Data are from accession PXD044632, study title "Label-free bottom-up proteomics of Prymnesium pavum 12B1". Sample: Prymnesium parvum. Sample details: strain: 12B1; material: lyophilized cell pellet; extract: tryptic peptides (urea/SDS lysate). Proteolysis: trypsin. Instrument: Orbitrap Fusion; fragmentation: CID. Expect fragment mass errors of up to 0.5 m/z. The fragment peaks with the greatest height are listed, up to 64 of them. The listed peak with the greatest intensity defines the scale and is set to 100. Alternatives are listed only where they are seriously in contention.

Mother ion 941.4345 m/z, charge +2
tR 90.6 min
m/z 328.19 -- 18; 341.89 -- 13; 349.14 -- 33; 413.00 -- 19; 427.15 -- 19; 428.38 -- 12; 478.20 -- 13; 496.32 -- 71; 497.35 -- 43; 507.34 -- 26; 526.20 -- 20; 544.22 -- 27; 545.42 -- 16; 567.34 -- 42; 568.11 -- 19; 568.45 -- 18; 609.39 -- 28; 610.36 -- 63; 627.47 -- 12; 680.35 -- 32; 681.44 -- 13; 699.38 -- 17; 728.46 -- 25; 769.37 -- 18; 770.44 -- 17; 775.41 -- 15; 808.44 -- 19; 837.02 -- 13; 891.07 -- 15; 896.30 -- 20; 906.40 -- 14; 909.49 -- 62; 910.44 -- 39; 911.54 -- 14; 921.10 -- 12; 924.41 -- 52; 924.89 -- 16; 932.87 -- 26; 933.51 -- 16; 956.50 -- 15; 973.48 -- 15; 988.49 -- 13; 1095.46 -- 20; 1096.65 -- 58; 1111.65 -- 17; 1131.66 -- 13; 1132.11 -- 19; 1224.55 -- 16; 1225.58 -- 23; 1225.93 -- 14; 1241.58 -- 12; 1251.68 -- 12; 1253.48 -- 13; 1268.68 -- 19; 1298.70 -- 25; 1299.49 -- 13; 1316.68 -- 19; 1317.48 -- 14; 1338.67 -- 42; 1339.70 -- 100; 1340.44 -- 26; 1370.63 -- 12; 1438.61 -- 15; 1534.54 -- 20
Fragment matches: {"349.14": "y3", "478.20": "y4-H2O", "496.32": "y4", "526.20": "b5-H2O", "544.22": "b5", "567.34": "y5", "680.35": "y6", "681.44": "y6 M+1", "769.37": "b7-H2O", "808.44": "y7", "909.49": "y8", "910.44": "y8 M+1", "973.48": "b9", "1095.46": "y10", "1224.55": "y11", "1338.67": "y12"}
Best candidate: EDDAINESVTQIAFSDK (very high)
Chemical formula: C79H124N20O33 | Calculated monoisotopic mass: 1880.8640 Da | Precursor error: -5.1 ppm | Cleavages seen: 9 of 16 | From protein: CobW C-terminal domain-containing protein (AB1Y20_000960, A0AB34KC63) | Protein positions: 242-258 | Organism: Prymnesium parvum | Neutral mass: 1880.854 Da